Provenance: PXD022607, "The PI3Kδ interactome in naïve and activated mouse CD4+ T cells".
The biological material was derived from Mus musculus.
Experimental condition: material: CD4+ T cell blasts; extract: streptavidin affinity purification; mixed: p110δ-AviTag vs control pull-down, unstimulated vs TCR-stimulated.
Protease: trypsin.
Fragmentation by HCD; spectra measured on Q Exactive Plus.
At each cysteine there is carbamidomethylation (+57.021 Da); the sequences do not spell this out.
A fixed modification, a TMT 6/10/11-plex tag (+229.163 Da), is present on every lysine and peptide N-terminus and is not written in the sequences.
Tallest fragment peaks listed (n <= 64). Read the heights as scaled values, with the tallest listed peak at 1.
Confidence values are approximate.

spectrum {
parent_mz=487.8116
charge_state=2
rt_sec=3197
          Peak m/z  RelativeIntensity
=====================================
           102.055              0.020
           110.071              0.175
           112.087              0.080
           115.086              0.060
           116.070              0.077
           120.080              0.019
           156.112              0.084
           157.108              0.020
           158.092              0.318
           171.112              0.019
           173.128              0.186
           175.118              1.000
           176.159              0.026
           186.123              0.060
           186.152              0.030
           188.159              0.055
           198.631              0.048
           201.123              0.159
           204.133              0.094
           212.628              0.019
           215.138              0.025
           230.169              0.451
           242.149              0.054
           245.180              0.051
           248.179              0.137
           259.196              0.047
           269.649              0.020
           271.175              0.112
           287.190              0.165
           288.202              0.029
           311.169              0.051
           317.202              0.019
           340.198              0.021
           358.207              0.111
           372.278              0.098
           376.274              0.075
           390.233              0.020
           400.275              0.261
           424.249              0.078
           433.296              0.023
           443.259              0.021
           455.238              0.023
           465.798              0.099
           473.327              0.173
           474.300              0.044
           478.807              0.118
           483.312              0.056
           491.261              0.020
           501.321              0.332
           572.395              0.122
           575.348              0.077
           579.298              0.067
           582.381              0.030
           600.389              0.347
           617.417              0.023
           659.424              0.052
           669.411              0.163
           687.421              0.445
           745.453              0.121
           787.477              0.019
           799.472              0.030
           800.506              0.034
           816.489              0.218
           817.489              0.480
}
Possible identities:
* GITVSLR (very strong)
Mods: only the fixed ones
Chemical formula: C40[13C]4H80N11[15N]O12
Precursor mass error: -3.8 ppm
Cleavages seen: 6 of 6
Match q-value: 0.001
Residues the ladder does not order: none
Assigned peaks:
| m/z | ion |
|---|---|
| 112.09 | imm(R-NH3) |
| 157.11 | y1-H2O |
| 158.09 | y1-NH3 |
| 173.13 | int TV-CO |
| 175.12 | y1 |
| 201.12 | int TV |
| 215.14 | int IT |
| 230.17 | intact tag |
| 259.20 | a1 |
| 271.18 | y2-NH3 |
| 287.19 | b1 |
| 288.20 | y2 |
| 358.21 | y3-NH3 |
| 372.28 | a2 |
| 400.28 | b2 |
| 473.33 | a3 |
| 474.30 | y4 |
| 478.81 | precursor-H2O^2 |
| 483.31 | b3-H2O |
| 501.32 | b3 |
| 572.40 | a4 |
| 575.35 | y5 |
| 582.38 | b4-H2O |
| 600.39 | b4 |
| 659.42 | a5 |
| 669.41 | b5-H2O |
| 687.42 | b5 |
| 800.51 | b6 |